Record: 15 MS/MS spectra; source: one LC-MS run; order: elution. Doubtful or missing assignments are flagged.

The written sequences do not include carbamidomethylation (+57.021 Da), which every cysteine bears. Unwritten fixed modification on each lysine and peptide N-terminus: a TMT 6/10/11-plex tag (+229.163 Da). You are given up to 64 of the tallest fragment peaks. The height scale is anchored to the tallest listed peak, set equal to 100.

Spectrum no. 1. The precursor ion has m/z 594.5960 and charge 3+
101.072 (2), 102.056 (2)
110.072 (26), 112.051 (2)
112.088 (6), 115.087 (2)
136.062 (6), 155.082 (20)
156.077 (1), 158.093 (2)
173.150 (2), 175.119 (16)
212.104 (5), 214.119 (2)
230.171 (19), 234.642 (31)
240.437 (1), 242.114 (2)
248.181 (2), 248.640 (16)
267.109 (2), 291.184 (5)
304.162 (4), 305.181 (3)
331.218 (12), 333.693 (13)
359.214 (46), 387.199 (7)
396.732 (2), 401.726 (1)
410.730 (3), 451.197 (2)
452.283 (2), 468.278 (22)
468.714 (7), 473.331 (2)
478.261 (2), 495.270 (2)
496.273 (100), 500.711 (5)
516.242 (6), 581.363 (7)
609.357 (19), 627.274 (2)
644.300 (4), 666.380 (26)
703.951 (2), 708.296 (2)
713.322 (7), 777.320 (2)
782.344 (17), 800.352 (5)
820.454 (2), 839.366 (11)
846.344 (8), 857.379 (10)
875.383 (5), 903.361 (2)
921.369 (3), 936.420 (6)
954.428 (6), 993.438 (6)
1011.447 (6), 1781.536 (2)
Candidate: EHLGPGSS(ph)QEM(ox)ER (likely); else EHLGPGS(ph)SQEM(ox)ER (long shot)
These differ only in where the modification sits.
Peak labels (top candidate): 101.07 [Q immonium] | 102.06 [E immonium] | 110.07 [H immonium] | 112.09 [R-NH3 immonium] | 155.08 [internal GP] | 158.09 [y1-NH3] | 175.12 [y1] | 212.10 [internal GPG] | 230.17 [tag ion] | 242.11 [internal PGS] | 248.64 [b2^2] | 304.16 [y2] | 305.18 [b3^2] | 331.22 [a1] | 333.69 [b4^2] | 359.21 [b1] | 387.20 [y3-CH4SO] | 401.73 [b6-H2O^2] | 410.73 [b6^2] | 451.20 [y3] | 468.28 [a2] | 478.26 [b2-H2O] | 496.27 [b2] | 516.24 [y4-CH4SO] | 581.36 [a3] | 609.36 [b3] | 644.30 [y5-CH4SO] | 666.38 [b4] | 708.30 [y5] | 777.32 [y6-H3PO4] | 820.45 [b6] | 921.37 [y8-H3PO4]

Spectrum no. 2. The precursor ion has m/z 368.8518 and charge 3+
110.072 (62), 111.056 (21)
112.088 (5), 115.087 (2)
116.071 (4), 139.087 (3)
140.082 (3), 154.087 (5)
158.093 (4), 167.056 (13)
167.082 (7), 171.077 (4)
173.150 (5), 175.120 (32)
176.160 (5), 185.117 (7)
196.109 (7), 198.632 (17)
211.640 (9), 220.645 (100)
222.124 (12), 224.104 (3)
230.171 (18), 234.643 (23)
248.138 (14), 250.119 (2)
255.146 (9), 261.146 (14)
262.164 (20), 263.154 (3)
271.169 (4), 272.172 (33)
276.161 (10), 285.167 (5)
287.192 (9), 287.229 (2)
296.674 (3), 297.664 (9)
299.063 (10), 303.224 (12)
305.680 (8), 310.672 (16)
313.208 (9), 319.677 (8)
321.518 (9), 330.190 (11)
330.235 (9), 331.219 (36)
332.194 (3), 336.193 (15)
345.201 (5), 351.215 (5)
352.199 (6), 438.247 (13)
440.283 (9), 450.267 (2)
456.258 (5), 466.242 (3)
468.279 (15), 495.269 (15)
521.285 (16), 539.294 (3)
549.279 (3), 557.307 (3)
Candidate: THTS(ph)PPR (toss-up); else THT(ph)SPPR (toss-up)
These differ only in where the modification sits.
Peak labels (top candidate): 110.07 [H immonium] | 112.09 [R-NH3 immonium] | 158.09 [y1-NH3] | 175.12 [y1] | 185.12 [y3^2] | 230.17 [tag ion] | 234.64 [b2^2] | 255.15 [y2-NH3] | 272.17 [y2] | 276.16 [b3-H2O^2] | 285.17 [b3^2] | 303.22 [a1] | 319.68 [b4-H3PO4^2] | 331.22 [b1] | 336.19 [p-H3PO4^3] | 351.22 [y3-H2O] | 352.20 [y3-NH3] | 438.25 [y4-H3PO4] | 440.28 [a2] | 450.27 [b2-H2O] | 468.28 [b2] | 539.29 [y5-H3PO4]

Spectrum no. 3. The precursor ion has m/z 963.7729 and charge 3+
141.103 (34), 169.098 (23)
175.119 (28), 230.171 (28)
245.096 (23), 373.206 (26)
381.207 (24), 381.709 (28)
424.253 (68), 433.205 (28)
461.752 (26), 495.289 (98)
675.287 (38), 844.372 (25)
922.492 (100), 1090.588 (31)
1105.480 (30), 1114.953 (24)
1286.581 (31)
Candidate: GHAPSTAAPAPSPAPM(ox)SSSVQS(ph)DEER (long shot); else GHAPSTAAPAPSPAPM(ox)SSS(ph)VQSDEER (long shot); else GHAPSTAAPAPSPAPM(ox)SS(ph)SVQSDEER (long shot); else GHAPSTAAPAPSPAPM(ox)S(ph)SSVQSDEER (long shot)
These differ only in where the modification sits.
Peak labels (top candidate): 141.10 [internal AP-CO] | 169.10 [internal AP] | 175.12 [y1] | 230.17 [tag ion] | 245.10 [internal PM(ox)] | 381.71 [b6-H2O^2] | 424.25 [b2] | 433.21 [y3] | 461.75 [b8^2] | 495.29 [b3] | 675.29 [y12-H3PO4^2] | 922.49 [b8] | 1090.59 [b10] | 1105.48 [y10-H3PO4]

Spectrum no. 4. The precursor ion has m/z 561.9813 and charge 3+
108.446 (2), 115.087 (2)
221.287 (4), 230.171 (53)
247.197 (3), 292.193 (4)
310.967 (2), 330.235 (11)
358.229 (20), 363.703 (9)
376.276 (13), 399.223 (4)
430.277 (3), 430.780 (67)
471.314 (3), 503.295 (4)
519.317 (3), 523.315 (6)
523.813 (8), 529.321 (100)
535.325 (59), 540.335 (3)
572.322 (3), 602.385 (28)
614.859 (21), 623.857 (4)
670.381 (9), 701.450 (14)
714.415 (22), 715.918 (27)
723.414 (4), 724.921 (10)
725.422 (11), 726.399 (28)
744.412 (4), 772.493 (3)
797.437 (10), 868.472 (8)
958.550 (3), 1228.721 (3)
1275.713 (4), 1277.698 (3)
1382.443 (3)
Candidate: QLS(ph)ADAAVSRK (near certain)
Peak labels: 230.17 [tag ion] | 330.24 [a1] | 358.23 [b1] | 376.28 [y1] | 430.78 [y6^2] | 471.31 [b2] | 523.81 [y8^2] | 529.32 [p-H3PO4^3] | 540.34 [b3-H3PO4] | 602.39 [y3-NH3] | 614.86 [y10-H3PO4^2] | 701.45 [y4-NH3] | 726.40 [b5-H3PO4] | 772.49 [y5-NH3] | 797.44 [b6-H3PO4] | 868.47 [b7-H3PO4] | 958.55 [y7-NH3] | 1228.72 [y10-H3PO4]

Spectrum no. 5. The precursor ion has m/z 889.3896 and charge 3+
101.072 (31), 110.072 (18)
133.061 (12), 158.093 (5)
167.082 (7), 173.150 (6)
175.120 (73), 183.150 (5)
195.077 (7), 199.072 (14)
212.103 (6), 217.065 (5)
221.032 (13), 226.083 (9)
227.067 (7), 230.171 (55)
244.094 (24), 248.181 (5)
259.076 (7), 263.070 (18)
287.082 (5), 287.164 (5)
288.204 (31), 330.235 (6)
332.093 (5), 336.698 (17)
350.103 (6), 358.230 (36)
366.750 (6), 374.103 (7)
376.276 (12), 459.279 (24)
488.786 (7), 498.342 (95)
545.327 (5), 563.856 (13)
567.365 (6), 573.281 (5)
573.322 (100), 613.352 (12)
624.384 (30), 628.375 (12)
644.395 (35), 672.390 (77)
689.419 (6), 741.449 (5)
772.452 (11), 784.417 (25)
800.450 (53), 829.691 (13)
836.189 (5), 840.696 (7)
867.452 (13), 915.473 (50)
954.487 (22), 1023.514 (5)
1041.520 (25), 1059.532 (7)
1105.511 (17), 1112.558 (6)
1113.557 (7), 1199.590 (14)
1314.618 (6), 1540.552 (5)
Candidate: QTNVQDQM(ox)DSASSM(ox)CGS(ph)PLIR (near certain)
Peak labels: 101.07 [Q immonium] | 158.09 [y1-NH3] | 175.12 [y1] | 230.17 [tag ion] | 244.09 [internal QD] | 263.07 [internal M(ox)D] | 288.20 [y2] | 330.24 [a1] | 332.09 [internal M(ox)DS-H2O] | 350.10 [internal M(ox)DS] | 358.23 [b1] | 459.28 [b2] | 498.34 [y4] | 545.33 [a3] | 567.37 [y5-H3PO4] | 573.32 [b3] | 624.38 [y6-H3PO4] | 644.40 [a4] | 672.39 [b4] | 772.45 [a5] | 784.42 [y7-H3PO4] | 800.45 [b5] | 915.47 [b6] | 1105.51 [y10-H3PO4]

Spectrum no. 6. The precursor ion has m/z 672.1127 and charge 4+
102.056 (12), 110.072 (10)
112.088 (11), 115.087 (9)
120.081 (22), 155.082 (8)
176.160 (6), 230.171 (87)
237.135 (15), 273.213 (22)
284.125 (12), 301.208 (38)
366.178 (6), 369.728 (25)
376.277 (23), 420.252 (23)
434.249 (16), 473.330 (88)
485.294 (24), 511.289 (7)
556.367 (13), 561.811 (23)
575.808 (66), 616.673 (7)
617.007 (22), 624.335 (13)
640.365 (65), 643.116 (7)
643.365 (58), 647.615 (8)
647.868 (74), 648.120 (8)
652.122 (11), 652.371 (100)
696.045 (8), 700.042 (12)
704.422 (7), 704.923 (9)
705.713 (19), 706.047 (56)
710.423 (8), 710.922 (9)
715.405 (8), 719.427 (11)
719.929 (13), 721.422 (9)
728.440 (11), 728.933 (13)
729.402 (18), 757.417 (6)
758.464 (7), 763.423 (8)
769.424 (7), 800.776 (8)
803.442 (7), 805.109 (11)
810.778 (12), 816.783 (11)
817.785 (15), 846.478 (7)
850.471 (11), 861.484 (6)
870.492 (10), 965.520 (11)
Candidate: APSPREPGEPPLFSRPST(ph)PK (toss-up); else APSPREPGEPPLFS(ph)RPSTPK (toss-up)
These differ only in where the modification sits.
Peak labels (top candidate): 102.06 [E immonium] | 112.09 [R-NH3 immonium] | 120.08 [F immonium] | 230.17 [tag ion] | 273.21 [a1] | 284.13 [internal EPG] | 301.21 [b1] | 369.73 [b5^2] | 376.28 [y1] | 434.25 [b6^2] | 473.33 [y2] | 485.29 [b3] | 511.29 [b8^2] | 556.37 [y3-H3PO4] | 575.81 [b9^2] | 616.67 [b15^3] | 624.34 [b10^2] | 647.62 [p-H3PO4^4] | 719.43 [y11-H3PO4^2] | 719.93 [y11-H3PO4^2+i] | 721.42 [b5-NH3] | 729.40 [b12^2] | 850.47 [b6-NH3]

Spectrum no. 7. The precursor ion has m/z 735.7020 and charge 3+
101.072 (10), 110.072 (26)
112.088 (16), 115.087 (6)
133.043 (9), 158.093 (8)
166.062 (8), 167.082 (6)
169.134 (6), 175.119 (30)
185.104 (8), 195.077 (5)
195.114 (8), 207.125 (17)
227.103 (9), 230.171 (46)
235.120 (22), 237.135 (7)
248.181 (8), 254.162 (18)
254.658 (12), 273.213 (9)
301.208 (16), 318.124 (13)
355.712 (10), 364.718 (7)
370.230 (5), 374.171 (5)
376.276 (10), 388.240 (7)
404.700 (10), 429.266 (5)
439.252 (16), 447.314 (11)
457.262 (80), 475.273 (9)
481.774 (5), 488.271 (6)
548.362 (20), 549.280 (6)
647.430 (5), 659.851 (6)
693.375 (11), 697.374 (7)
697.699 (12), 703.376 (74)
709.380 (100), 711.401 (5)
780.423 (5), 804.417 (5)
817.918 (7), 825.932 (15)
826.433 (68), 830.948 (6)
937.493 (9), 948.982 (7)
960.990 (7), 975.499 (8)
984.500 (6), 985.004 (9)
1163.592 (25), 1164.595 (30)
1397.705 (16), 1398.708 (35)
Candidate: ASS(ph)PRPHPEFLQTLCR (near certain)
Peak labels: 101.07 [Q immonium] | 110.07 [H immonium] | 112.09 [R-NH3 immonium] | 133.04 [C(cam) immonium] | 158.09 [y1-NH3] | 175.12 [y1] | 230.17 [tag ion] | 273.21 [a1] | 301.21 [b1] | 318.12 [y2-NH3] | 355.71 [b5-H3PO4^2] | 370.23 [b2-H2O] | 374.17 [internal PEF] | 388.24 [b2] | 404.70 [b5^2] | 457.26 [b3-H3PO4] | 488.27 [internal PRPH] | 549.28 [y4] | 825.93 [y13^2] | 937.49 [y7] | 1163.59 [y9] | 1164.60 [y9+i] | 1397.71 [y11]

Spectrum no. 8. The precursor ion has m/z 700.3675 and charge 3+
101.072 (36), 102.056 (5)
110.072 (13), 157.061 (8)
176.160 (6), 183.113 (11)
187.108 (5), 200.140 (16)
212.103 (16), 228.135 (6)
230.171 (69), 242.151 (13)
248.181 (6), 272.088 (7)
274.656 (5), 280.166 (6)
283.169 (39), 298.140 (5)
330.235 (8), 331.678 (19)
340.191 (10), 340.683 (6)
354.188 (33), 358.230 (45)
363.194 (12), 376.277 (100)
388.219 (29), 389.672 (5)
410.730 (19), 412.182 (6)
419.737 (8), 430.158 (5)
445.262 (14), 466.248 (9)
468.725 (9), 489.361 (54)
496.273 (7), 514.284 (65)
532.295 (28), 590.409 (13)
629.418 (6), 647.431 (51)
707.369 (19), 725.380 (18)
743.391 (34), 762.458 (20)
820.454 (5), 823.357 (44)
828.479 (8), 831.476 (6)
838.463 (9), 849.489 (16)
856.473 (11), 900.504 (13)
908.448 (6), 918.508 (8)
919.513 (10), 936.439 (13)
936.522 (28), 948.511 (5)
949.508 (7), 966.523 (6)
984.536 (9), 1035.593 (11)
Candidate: QSS(ph)PNLQVSSDGTLK (near certain)
Peak labels: 101.07 [Q immonium] | 187.11 [internal VS] | 200.14 [internal NL-CO] | 212.10 [internal PN] | 228.14 [internal NL] | 230.17 [tag ion] | 242.15 [internal LQ] | 330.24 [a1] | 358.23 [b1] | 376.28 [y1] | 445.26 [b2] | 489.36 [y2] | 514.28 [b3-H3PO4] | 590.41 [y3] | 629.42 [y4-H2O] | 647.43 [y4] | 725.38 [b5-H3PO4] | 762.46 [y5] | 823.36 [b5] | 831.48 [y6-H2O] | 838.46 [b6-H3PO4] | 849.49 [y6] | 908.45 [a6] | 918.51 [y7-H2O] | 936.44 [b6] | 936.52 [y7] | 966.52 [b7-H3PO4] | 1035.59 [y8]

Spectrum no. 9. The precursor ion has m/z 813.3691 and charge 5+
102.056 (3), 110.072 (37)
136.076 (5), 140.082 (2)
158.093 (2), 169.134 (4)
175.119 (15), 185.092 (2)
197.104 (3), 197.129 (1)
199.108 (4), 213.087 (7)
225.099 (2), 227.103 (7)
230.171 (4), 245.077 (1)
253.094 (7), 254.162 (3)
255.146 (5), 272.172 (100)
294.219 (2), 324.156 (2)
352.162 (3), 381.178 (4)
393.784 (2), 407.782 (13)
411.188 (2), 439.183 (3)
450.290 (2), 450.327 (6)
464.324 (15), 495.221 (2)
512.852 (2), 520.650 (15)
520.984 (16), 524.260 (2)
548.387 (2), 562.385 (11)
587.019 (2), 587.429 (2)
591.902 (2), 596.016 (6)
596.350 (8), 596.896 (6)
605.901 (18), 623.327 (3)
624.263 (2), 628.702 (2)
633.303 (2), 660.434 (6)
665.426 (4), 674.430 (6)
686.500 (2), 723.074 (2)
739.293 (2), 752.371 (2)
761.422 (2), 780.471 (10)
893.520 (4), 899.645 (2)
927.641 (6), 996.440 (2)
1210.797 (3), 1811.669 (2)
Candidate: KVQIPVSHPDPEPVS(ph)DNEDDSY(ph)DEEVHDPR (toss-up); else KVQIPVSHPDPEPVSDNEDDS(ph)Y(ph)DEEVHDPR (long shot); else KVQIPVSHPDPEPVS(ph)DNEDDS(ph)YDEEVHDPR (long shot)
These differ only in where the modification sits.
Peak labels (top candidate): 102.06 [E immonium] | 110.07 [H immonium] | 136.08 [Y immonium] | 158.09 [y1-NH3] | 169.13 [internal PV-CO] | 175.12 [y1] | 185.09 [internal PD-CO] | 197.10 [internal SH-CO] | 197.13 [internal PV] | 199.11 [internal PE-CO] | 213.09 [internal PD] | 225.10 [internal SH] | 227.10 [internal PE] | 230.17 [tag ion] | 245.08 [internal ED] | 253.09 [internal HD] | 254.16 [y2-H2O] | 255.15 [y2-NH3] | 272.17 [y2] | 294.22 [b1^2] | 324.16 [internal PEP] | 352.16 [internal VHD] | 407.78 [b3^2] | 439.18 [internal PDPE] | 464.32 [b4^2] | 495.22 [internal EEVH] | 512.85 [b5^2] | 520.65 [b10^3] | 520.98 [b10^3+i] | 524.26 [y4] | 562.39 [b6^2] | 587.43 [b1] | 596.02 [b12^3] | 596.35 [b12^3+i] | 596.90 [b7-H2O^2] | 605.90 [b7^2] | 623.33 [y5] | 633.30 [internal PVSHPD] | 665.43 [b8-H2O^2] | 674.43 [b8^2] | 686.50 [b2] | 752.37 [y6] | 780.47 [b10^2] | 893.52 [b12^2] | 899.65 [a4] | 927.64 [b4] | 996.44 [y8] | 1210.80 [b7]

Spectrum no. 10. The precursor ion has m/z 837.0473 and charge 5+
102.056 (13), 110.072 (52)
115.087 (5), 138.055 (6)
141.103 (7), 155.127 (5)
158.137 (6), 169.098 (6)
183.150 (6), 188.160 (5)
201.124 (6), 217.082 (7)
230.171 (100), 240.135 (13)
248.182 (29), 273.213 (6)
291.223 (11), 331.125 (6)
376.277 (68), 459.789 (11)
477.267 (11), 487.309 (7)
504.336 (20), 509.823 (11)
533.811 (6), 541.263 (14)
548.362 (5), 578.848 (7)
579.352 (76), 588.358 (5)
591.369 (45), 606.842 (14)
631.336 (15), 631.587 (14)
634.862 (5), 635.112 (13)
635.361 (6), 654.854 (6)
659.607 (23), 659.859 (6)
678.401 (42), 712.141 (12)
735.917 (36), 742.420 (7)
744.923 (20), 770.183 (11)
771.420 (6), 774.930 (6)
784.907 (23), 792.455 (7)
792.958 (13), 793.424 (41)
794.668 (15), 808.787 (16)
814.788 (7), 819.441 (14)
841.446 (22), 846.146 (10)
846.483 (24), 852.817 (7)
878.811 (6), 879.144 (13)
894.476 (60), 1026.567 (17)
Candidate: ETTKVGT(ph)PTDIHSEKELPITNDITDSSQK (likely); else ETTKVGTPT(ph)DIHSEKELPITNDITDSSQK (long shot)
These differ only in where the modification sits.
Peak labels (top candidate): 102.06 [E immonium] | 110.07 [H immonium] | 217.08 [internal TD] | 230.17 [tag ion] | 331.13 [internal TND] | 376.28 [y1] | 459.79 [b4^2] | 487.31 [y2-NH3] | 504.34 [y2] | 541.26 [internal PITND] | 579.35 [b7-H3PO4^2] | 591.37 [y3] | 678.40 [y4] | 735.92 [b10-H3PO4^2] | 784.91 [b10^2] | 792.46 [b11-H3PO4^2] | 792.96 [b11-H3PO4^2+i] | 793.42 [y5] | 841.45 [b11^2] | 878.81 [b17^3] | 879.14 [b17^3+i] | 894.48 [y6]

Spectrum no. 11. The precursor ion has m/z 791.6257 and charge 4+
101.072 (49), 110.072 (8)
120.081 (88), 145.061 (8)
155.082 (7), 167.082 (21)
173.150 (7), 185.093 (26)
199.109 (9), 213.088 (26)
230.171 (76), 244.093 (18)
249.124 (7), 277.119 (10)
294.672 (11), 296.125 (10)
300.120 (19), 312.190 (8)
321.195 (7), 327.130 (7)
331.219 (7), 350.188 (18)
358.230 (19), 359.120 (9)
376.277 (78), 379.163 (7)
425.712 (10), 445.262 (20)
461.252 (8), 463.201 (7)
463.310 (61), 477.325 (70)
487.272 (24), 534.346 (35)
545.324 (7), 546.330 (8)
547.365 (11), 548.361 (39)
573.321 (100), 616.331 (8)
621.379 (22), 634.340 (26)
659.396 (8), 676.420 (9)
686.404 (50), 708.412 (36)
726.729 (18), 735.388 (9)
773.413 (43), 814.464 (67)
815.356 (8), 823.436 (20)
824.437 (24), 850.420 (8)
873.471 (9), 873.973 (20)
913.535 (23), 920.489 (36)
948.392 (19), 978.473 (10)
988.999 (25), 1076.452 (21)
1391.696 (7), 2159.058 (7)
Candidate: QSQIQVFEDGADTTS(ph)PETPDSSASK (toss-up); else QSQIQVFEDGADTTSPET(ph)PDSSASK (long shot); else QSQIQVFEDGADT(ph)TSPETPDSSASK (long shot); else QSQIQVFEDGADTT(ph)SPETPDSSASK (long shot)
These differ only in where the modification sits.
Peak labels (top candidate): 101.07 [Q immonium] | 120.08 [F immonium] | 185.09 [internal PD-CO] | 199.11 [internal TP] | 213.09 [internal PD] | 230.17 [tag ion] | 244.09 [internal DGA] | 249.12 [internal FE-CO] | 277.12 [internal FE] | 300.12 [internal PDS] | 358.23 [b1] | 359.12 [internal DGAD] | 376.28 [y1] | 445.26 [b2] | 463.31 [y2] | 534.35 [y3] | 545.32 [a3] | 573.32 [b3] | 621.38 [y4] | 686.40 [b4] | 708.41 [y5] | 814.46 [b5] | 823.44 [y6] | 913.54 [b6] | 920.49 [y7]

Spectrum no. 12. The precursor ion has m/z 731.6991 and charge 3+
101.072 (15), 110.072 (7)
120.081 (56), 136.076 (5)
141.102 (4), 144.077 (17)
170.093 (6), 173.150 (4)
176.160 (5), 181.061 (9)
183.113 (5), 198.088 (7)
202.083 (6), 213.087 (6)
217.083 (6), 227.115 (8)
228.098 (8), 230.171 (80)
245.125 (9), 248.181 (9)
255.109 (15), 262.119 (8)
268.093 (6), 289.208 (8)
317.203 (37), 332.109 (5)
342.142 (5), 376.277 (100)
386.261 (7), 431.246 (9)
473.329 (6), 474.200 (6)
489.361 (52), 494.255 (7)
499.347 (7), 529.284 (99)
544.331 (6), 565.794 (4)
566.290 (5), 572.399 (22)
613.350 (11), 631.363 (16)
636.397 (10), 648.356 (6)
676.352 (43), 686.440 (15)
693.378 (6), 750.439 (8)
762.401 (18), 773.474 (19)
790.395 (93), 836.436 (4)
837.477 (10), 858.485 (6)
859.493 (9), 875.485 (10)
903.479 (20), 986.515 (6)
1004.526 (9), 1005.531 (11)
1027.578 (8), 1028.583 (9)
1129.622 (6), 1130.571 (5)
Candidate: SPDFNLTGS(ph)QSNM(ox)LK (very likely); else SPDFNLT(ph)GSQSNM(ox)LK (long shot); else SPDFNLTGSQS(ph)NM(ox)LK (long shot)
These differ only in where the modification sits.
Peak labels (top candidate): 101.07 [Q immonium] | 120.08 [F immonium] | 202.08 [internal SN] | 213.09 [internal PD] | 230.17 [tag ion] | 262.12 [internal FN] | 289.21 [a1] | 317.20 [b1] | 376.28 [y1] | 386.26 [a2] | 474.20 [internal PDFN] | 489.36 [y2] | 529.28 [b3] | 572.40 [y3-CH4SO] | 636.40 [y3] | 648.36 [a4] | 676.35 [b4] | 686.44 [y4-CH4SO] | 750.44 [y4] | 762.40 [a5] | 773.47 [y5-CH4SO] | 790.40 [b5] | 837.48 [y5] | 875.49 [a6] | 903.48 [b6] | 986.52 [b7-H2O] | 1004.53 [b7] | 1130.57 [b9-H3PO4]

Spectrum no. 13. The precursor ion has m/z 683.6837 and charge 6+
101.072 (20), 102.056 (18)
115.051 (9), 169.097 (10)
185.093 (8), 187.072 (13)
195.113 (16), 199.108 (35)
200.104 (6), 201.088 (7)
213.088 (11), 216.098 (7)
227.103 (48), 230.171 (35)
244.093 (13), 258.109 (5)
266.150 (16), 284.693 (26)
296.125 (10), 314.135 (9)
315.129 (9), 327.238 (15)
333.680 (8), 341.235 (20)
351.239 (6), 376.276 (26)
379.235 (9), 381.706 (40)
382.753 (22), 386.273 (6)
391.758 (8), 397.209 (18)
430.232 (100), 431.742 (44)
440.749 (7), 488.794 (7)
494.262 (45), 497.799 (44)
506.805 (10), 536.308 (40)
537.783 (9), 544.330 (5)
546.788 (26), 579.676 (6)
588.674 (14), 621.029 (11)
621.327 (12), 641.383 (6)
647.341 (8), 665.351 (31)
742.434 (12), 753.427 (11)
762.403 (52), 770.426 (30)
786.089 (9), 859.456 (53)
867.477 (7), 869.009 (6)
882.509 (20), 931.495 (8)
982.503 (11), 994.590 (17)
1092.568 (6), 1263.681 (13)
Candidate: RLS(ph)LTPDPEKGEPPALDPESQGGEAQPPECK (very likely)
Peak labels: 101.07 [Q immonium] | 102.06 [E immonium] | 115.05 [internal GG] | 169.10 [internal PA] | 185.09 [internal PD-CO] | 187.07 [internal GE] | 195.11 [internal PP] | 199.11 [internal TP] | 200.10 [internal AQ] | 201.09 [internal EA] | 213.09 [internal PD] | 216.10 [internal SQ] | 227.10 [internal PE] | 230.17 [tag ion] | 244.09 [internal GGE] | 258.11 [internal GEA] | 266.15 [internal PPA] | 284.69 [b3-H3PO4^2] | 296.13 [internal TPD-H2O] | 314.14 [internal TPD] | 315.13 [internal GGEA] | 333.68 [b3^2] | 341.24 [b4-H3PO4^2] | 376.28 [y1] | 379.24 [internal PPAL] | 381.71 [y4^2] | 386.27 [b1] | 391.76 [b5-H3PO4^2] | 397.21 [internal PALD] | 430.23 [y5^2] | 431.74 [b5-H2O^2] | 440.75 [b5^2] | 494.26 [y6^2] | 497.80 [b7-H3PO4^2] | 536.31 [y2] | 537.78 [b7-H2O^2] | 544.33 [internal EKG] | 546.79 [b7^2] | 641.38 [internal PEKG] | 647.34 [y3-H2O] | 665.35 [y3] | 762.40 [y4] | 770.43 [internal PEKGE] | 859.46 [y5] | 867.48 [internal PEKGEP] | 882.51 [b12-H3PO4^2] | 931.50 [b12^2] | 994.59 [b7-H3PO4] | 1092.57 [b7]

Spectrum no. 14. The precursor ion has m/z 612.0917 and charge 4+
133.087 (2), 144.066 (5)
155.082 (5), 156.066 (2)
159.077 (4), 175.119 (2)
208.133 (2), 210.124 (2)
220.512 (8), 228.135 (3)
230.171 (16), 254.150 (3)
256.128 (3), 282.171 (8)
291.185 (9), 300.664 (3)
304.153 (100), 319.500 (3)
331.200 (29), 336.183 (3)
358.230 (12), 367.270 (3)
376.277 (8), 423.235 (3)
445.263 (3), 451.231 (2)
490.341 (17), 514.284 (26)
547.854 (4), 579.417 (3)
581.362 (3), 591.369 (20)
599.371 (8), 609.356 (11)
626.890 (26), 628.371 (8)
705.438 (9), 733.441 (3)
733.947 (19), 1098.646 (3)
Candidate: QSS(ph)LPGTGGVASDFVKK (very likely); else QSSLPGT(ph)GGVASDFVKK (long shot)
These differ only in where the modification sits.
Peak labels (top candidate): 228.14 [internal GVA] | 230.17 [tag ion] | 256.13 [internal PGT] | 358.23 [b1] | 367.27 [y2^2] | 376.28 [y1] | 445.26 [b2] | 490.34 [y4^2] | 514.28 [b3-H3PO4] | 547.85 [y5^2] | 591.37 [y6^2] | 626.89 [y7^2] | 733.44 [y10^2]

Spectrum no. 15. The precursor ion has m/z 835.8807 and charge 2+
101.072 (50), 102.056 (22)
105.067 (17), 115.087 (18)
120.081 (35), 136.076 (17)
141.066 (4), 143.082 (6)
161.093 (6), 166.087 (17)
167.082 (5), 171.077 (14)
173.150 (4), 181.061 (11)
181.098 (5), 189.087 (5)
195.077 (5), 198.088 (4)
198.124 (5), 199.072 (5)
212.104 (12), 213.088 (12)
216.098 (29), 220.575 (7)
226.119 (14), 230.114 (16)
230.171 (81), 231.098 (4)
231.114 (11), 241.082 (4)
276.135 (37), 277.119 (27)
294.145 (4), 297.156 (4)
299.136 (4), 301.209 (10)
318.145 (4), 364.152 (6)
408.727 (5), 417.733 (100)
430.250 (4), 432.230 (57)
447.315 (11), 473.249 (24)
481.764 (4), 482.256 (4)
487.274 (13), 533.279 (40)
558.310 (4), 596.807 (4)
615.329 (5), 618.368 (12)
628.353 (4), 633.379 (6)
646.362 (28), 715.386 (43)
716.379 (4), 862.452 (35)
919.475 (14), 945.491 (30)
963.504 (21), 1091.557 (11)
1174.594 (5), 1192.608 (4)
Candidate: SDTIS(ph)FTQTSQF (very likely); else SDTISFT(ph)QTSQF (long shot)
These differ only in where the modification sits.
Peak labels (top candidate): 101.07 [Q immonium] | 120.08 [F immonium] | 166.09 [y1] | 230.17 [tag ion] | 276.14 [y2-H2O] | 277.12 [y2-NH3] | 294.15 [y2] | 364.15 [y3-NH3] | 432.23 [b2] | 533.28 [b3] | 618.37 [a4] | 628.35 [b4-H2O] | 646.36 [b4] | 715.39 [b5-H3PO4] | 862.45 [b6-H3PO4] | 963.50 [b7-H3PO4] | 1091.56 [b8-H3PO4] | 1192.61 [b9-H3PO4]

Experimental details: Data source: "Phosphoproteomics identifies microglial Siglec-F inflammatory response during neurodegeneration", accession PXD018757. The biological material was derived from Mus musculus. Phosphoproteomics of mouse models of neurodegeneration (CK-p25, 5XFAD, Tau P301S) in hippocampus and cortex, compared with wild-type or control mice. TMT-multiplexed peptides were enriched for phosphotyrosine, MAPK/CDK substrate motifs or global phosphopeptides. The sample: method: TMT labelled, phosphopeptide enrichment, LC-MS/MS. Peptides were produced with trypsin as the protease. Fragmentation was done with HCD.